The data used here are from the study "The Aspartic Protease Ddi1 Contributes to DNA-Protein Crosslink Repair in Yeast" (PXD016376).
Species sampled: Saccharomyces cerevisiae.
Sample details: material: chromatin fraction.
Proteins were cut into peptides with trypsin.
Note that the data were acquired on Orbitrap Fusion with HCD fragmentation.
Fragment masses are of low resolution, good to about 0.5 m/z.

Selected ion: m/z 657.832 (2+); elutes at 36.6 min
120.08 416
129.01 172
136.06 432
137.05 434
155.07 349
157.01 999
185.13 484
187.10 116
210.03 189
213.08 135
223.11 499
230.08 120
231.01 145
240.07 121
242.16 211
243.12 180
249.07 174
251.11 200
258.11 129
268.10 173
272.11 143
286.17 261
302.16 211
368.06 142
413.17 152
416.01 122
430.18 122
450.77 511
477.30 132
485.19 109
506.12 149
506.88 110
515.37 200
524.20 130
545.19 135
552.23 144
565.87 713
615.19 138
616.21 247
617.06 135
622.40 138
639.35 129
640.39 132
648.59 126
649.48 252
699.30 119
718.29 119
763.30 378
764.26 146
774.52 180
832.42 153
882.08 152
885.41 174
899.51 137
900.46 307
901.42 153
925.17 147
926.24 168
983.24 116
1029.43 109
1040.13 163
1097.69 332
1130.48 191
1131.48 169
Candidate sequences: {"AITEHFADQFK(+8.01)": "99%"}
Theoretical neutral mass: 1313.6496 Da | Explained intensity: 55% | Bond coverage: 10 of 10 | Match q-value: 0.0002 | From protein: Heat shock protein homolog SSE2 (SSE2, P32590) | Protein's organism: Saccharomyces cerevisiae | Measured neutral mass: 1313.649 Da | Residues the ladder does not order: none
Ions assigned: 157.01 [a2], 565.87 [y9 2+], 450.77 [y7 2+], 185.13 [b2], 137.05 [y1-H2O], 120.08 [F immonium], 763.30 [y6], 155.07 [y1], 900.46 [y7], 286.17 [b3], 616.21 [y5], 302.16 [y2], 515.37 [y8 2+], 1130.48 [y9], 885.41 [b8], 268.10 [b3-H2O], 1131.48 [y9 M+1], 901.42 [y7 M+1], 413.17 [y3-NH3], 764.26 [y6 M+1], 552.23 [b5], 622.40 [y10 2+], 545.19 [y4], 524.20 [a5], 258.11 [a3], 430.18 [y3], 699.30 [b6], 1029.43 [y8]